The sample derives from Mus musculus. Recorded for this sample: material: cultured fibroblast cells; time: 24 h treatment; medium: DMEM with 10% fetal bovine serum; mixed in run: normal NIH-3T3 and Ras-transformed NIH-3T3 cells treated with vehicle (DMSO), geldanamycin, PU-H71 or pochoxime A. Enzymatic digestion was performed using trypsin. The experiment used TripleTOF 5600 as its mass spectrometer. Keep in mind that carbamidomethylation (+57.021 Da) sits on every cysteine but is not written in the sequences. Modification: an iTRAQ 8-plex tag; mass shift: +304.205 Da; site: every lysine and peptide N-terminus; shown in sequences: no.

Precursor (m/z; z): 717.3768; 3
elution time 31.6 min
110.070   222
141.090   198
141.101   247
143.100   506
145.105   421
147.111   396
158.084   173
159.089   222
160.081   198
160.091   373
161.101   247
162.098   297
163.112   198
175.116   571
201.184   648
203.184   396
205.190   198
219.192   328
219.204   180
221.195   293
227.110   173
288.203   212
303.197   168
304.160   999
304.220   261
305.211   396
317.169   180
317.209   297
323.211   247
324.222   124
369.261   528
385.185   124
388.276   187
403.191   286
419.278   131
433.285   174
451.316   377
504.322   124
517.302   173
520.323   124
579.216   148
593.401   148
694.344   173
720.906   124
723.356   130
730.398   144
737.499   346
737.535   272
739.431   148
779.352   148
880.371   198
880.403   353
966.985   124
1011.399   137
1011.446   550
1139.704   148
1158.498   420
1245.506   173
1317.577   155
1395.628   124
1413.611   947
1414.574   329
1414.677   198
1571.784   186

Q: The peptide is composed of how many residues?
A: 13 residues.

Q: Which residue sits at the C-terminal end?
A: R (arginine).

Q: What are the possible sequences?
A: KPASFMTSICDER
Assignment confidence: 99%
Close rivals: none found

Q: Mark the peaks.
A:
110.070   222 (?)
141.090   198 (?)
141.101   247 (?)
143.100   506 (?)
145.105   421 (?)
147.111   396 (?)
158.084   173 (?)
159.089   222 (?)
160.081   198 (?)
160.091   373 (?)
161.101   247 (?)
162.098   297 (?)
163.112   198 (?)
175.116   571 (y_1)
201.184   648 (?)
203.184   396 (?)
205.190   198 (?)
219.192   328 (?)
219.204   180 (?)
221.195   293 (?)
227.110   173 (?)
288.203   212 (?)
303.197   168 (?)
304.160   999 (y_2)
304.220   261 (?)
305.211   396 (whole tag)
317.169   180 (?)
317.209   297 (?)
323.211   247 (?)
324.222   124 (?)
369.261   528 (b_1++)
385.185   124 (?)
388.276   187 (?)
403.191   286 (?)
419.278   131 (?)
433.285   174 (?)
451.316   377 (?)
504.322   124 (?)
517.302   173 (?)
520.323   124 (?)
579.216   148 (y_4)
593.401   148 (?)
694.344   173 (?)
720.906   124 (b_8-H2O++)
723.356   130 (?)
730.398   144 (?)
737.499   346 (b_1)
737.535   272 (?)
739.431   148 (?)
779.352   148 (?)
880.371   198 (y_7)
880.403   353 (?)
966.985   124 (?)
1011.399   137 (y_8)
1011.446   550 (?)
1139.704   148 (b_5)
1158.498   420 (y_9)
1245.506   173 (y_10)
1317.577   155 (?)
1395.628   124 (y_12-H2O)
1413.611   947 (y_12)
1414.574   329 (?)
1414.677   198 (?)
1571.784   186 (?)

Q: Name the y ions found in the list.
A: y1, y2, y4, y7, y8, y9, y10 and y12.

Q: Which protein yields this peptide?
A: ATP-citrate synthase (Acly, Q91V92), residues 826 to 838.